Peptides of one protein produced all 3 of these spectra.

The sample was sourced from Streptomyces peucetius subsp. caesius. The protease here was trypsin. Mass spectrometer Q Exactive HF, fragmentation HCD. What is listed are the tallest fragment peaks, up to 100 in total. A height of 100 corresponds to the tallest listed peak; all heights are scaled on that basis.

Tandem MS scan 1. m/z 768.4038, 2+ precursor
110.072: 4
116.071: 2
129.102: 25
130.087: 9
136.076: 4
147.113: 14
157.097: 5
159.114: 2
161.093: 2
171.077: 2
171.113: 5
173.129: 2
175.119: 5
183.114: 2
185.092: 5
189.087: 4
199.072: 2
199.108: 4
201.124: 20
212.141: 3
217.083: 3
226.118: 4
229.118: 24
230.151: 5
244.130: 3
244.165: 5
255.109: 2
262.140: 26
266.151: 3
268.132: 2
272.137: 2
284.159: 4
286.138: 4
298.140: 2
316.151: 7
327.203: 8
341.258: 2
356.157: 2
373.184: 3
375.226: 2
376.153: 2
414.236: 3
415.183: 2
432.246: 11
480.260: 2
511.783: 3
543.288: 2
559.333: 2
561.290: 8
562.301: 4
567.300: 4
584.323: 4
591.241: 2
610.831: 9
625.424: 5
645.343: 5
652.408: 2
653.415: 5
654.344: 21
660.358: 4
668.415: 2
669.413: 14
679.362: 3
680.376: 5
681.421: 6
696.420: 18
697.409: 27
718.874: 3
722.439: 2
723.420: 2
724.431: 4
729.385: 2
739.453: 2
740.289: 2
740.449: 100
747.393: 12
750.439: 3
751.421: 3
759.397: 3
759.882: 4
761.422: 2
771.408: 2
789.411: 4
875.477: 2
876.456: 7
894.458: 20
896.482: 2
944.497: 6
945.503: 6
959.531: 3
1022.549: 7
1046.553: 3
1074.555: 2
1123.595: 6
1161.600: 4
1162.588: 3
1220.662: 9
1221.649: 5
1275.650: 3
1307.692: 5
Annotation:
y1 +K: 147.11
y2 +D: 262.14
y3 +I: 375.23
y4 +G: 432.25
y5 +E: 561.29
y6 +V: 660.36
y7 +S: 747.39
y8 +F: 894.46
y9 +K: 1022.55
y9^2: 511.78
y10 +T: 1123.60
y10^2: 562.30
y11 +P: 1220.66
y11^2: 610.83
y12 +S: 1307.69
y12^2: 654.34
y13^2 +E: 718.87
b2 +VE: 229.12
b3 +S: 316.15
b7: 789.41
b8 +S: 876.46
b11 +VEG: 1161.60
y1-H2O: 129.10
y1-NH3: 130.09
y2-H2O: 244.13
y4-H2O: 414.24
y7-H2O: 729.39
y12-H2O^2: 645.34
b3-H2O: 298.14
b7-H2O: 771.41
a2: 201.12
a7: 761.42
parent-H2O^2: 759.40
parent-NH3^2: 759.88
internal SP-CO: 157.10
internal GI: 171.11
internal SP: 185.09
internal ES-CO: 189.09
internal ES-H2O: 199.07
internal PT: 199.11
internal TK-H2O: 212.14
internal ES: 217.08
internal TK: 230.15
internal SPT-H2O: 268.13
internal SPT: 286.14
internal PTK: 327.20
internal ESPT: 415.18
Potential peptides:
  VESPTKFSVEGIDK (confidence 99%)

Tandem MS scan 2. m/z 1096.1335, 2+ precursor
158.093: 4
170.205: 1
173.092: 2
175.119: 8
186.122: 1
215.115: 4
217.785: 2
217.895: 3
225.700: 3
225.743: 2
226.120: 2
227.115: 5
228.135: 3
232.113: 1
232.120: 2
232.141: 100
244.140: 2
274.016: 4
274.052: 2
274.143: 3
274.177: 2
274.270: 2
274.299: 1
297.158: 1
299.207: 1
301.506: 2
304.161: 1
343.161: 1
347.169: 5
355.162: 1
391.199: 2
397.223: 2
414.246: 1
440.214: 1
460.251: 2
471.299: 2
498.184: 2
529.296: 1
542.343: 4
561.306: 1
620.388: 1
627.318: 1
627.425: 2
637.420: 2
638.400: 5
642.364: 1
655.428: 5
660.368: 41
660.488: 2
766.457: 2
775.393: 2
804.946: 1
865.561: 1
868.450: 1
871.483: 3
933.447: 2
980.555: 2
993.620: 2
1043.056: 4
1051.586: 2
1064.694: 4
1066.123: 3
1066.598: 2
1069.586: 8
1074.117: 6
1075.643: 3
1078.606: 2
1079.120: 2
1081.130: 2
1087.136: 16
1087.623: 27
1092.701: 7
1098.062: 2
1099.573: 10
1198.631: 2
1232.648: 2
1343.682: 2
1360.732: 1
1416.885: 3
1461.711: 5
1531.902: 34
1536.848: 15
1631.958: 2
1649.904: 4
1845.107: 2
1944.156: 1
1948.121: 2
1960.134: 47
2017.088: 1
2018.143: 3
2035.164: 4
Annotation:
y1 +R: 175.12
y2 +G: 232.14
y3 +D: 347.17
y4 +I: 460.25
y5 +T: 561.31
y6 +V: 660.37
y7 +D: 775.39
y11: 1099.57
y12 +V: 1198.63
y15 +PIQ: 1536.85
y16 +L: 1649.90
y19 +IGK: 1948.12
b2 +SR: 244.14
b4 +IG: 414.25
b5 +K: 542.34
b6 +L: 655.43
b8 +PI: 865.56
b9 +Q: 993.62
b10 +V: 1092.70
b14: 1416.89
b15 +D: 1531.90
b15^2: 766.46
b18 +VTI: 1845.11
b19 +D: 1960.13
b19^2: 980.56
y1-NH3: 158.09
y2-NH3: 215.12
y6-H2O: 642.36
b2-NH3: 227.12
b4-NH3: 397.22
b6-H2O: 637.42
b6-NH3: 638.40
b10-NH3: 1075.64
a10: 1064.69
parent-H2O^2: 1087.14
parent-NH3^2: 1087.62
internal GK: 186.12
internal PAG: 226.12
internal QV: 228.14
internal IGK: 299.21
internal AGVD: 343.16
internal PAGVD: 440.21
Potential peptides:
  SRIGKLPIQVPAGVDVTIDGR (confidence 99%)

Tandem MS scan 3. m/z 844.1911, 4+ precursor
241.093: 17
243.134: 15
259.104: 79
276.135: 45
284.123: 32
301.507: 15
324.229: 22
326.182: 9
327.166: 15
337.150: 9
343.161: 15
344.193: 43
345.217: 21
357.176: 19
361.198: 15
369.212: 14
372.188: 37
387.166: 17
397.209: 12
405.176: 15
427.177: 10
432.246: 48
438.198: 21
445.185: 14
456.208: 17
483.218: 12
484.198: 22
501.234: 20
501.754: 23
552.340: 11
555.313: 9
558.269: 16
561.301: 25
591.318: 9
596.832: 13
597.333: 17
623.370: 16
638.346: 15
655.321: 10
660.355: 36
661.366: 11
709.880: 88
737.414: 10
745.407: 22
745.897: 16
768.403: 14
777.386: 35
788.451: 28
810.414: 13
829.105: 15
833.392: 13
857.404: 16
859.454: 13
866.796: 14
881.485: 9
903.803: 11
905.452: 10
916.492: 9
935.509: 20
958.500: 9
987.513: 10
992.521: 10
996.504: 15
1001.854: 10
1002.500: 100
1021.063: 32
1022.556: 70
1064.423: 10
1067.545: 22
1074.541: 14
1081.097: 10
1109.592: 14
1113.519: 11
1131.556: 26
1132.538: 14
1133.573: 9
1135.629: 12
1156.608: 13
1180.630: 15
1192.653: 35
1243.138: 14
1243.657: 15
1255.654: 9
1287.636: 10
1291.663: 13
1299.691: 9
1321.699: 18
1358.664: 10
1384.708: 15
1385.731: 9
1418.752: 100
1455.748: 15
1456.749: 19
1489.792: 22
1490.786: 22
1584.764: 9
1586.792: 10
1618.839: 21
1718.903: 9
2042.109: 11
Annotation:
y3 +PTK: 345.22
y4 +S: 432.25
y6 +VE: 660.36
y7 +K: 788.45
y8 +F: 935.51
y9 +S: 1022.56
y10 +I: 1135.63
y11 +G: 1192.65
y11^2: 596.83
y12 +E: 1321.70
y12^2: 661.37
y13 +P: 1418.75
y13^2: 709.88
y14 +A: 1489.79
y14^2: 745.41
y15 +E: 1618.84
y16^2 +V: 859.45
y19^2 +PIL: 1021.06
y23^2: 1243.14
y23^3: 829.11
y24^2 +L: 1299.69
y24^3: 866.80
y26^3 +FQ: 958.50
b3 +GSN: 259.10
b4 +L: 372.19
b5 +E: 501.23
b25^3: 905.45
y20-NH3^2: 1081.10
b3-H2O: 241.09
b5-H2O: 483.22
b5-NH3: 484.20
a4: 344.19
internal LE: 243.13
internal FQ: 276.14
internal PEG: 284.12
internal PIL: 324.23
internal NLE: 357.18
internal EFQ-H2O: 387.17
internal VEAP: 397.21
internal EFQ: 405.18
internal GYSH: 445.19
internal PILVE: 552.34
y11^2 iso1: 597.33
y14 iso1: 1490.79
Potential peptides:
  GSNLEFQLGYSHPILVEAPEGISFKVESPTK (confidence 99%)

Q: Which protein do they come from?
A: Large ribosomal subunit protein uL6 (rplF, A0ABY6IA43).

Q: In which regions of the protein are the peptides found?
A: SRIGKLPIQVPAGVDVTIDGR (2-22), GSNLEFQLGYSHPILVEAPEGISFKVESPTK (101-131), VESPTKFSVEGIDK (126-139).

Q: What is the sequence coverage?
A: The coverage comes to 60 of 179 residues, or 34%.